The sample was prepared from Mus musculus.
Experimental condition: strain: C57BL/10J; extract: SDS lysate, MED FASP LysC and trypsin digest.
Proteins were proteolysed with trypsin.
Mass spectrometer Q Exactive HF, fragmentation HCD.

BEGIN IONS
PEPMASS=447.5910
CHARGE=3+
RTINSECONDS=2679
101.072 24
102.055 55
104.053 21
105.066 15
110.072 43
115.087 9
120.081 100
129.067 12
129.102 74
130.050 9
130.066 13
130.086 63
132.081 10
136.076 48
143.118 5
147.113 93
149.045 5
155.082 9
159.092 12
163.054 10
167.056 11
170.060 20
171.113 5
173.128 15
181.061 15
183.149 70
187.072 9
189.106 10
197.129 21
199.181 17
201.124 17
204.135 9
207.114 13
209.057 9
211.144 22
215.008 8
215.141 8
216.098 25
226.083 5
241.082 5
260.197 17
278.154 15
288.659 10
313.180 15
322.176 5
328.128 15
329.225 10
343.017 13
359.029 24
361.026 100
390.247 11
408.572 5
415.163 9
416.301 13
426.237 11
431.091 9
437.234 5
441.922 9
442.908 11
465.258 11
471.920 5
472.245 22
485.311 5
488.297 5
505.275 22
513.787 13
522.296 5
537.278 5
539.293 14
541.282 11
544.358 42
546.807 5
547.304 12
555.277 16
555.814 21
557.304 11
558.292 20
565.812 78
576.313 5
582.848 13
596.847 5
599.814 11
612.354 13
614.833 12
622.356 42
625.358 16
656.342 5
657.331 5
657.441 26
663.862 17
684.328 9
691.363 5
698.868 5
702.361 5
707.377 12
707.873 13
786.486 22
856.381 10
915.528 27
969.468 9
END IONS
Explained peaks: 101.072 = immonium Q, 102.055 = immonium E, 129.102 = y1-H2O, 130.086 = y1-NH3, 147.113 = y1, 183.149 = a2, 211.144 = b2, 260.197 = y2, 329.225 = y5++, 416.301 = y3, 426.237 = b4, 513.787 = y8-NH3++, 522.296 = y8++, 541.282 = b9++, 544.358 = y4, 555.277 = b5, 557.304 = y9-NH3++, 565.812 = y9++, 622.356 = y10++, 657.441 = y5, 684.328 = b6, 786.486 = y6, 915.528 = y7
Assignment: PLSQEELQRIK (confident, 99%)
Mods: none
Monoisotopic mass: 1339.7460 Da
Bonds covered: 10 of 10
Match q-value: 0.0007
Species: Mus musculus
Observed mass: 1339.751 Da
Stretches of unproven order: none